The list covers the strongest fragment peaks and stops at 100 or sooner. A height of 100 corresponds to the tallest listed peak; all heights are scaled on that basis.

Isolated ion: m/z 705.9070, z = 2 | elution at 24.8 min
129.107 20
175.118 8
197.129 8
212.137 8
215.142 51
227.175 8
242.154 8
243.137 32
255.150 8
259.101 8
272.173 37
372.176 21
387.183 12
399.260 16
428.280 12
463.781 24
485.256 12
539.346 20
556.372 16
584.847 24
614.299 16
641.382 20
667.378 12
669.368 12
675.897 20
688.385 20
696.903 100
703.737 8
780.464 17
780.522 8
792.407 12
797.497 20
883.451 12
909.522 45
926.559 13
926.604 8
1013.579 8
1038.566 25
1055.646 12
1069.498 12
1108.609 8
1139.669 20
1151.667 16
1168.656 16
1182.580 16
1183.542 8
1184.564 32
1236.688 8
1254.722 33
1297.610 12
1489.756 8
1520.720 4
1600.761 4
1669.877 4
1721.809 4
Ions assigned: [(175.118, "y1"), (215.142, "a2"), (227.175, "int(IL)"), (243.137, "b2"), (255.150, "y2-NH3"), (272.173, "y2"), (372.176, "int(LEE)"), (399.260, "y6++"), (428.280, "y3"), (463.781, "y7++"), (485.256, "b4"), (539.346, "y4-NH3"), (556.372, "y4"), (584.847, "y9++"), (614.299, "b5"), (641.382, "y10++"), (696.903, "prec-H2O++"), (797.497, "y6"), (909.522, "y7-NH3"), (926.559, "y7"), (1038.566, "y8-NH3"), (1151.667, "y9-NH3"), (1168.656, "y9"), (1236.688, "b10")]
Peptide: EILEELQKRPR (confident)
Molecular formula: C61H107N19O19
Mass error: +0.3 ppm
Protein match: Uncharacterized LOC109058446 (apoa2, A0A8C2GIT7)
Species: Cyprinus carpio

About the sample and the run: The sample was sourced from Cyprinus carpio. Sample details: material: skin mucus; treatment: Ichthyophthirius multifiliis exposure by cohabitation; time: 1 day post-exposure; group: exposed 1 day. The peptides result from digestion with trypsin. These spectra were measured on TripleTOF 5600.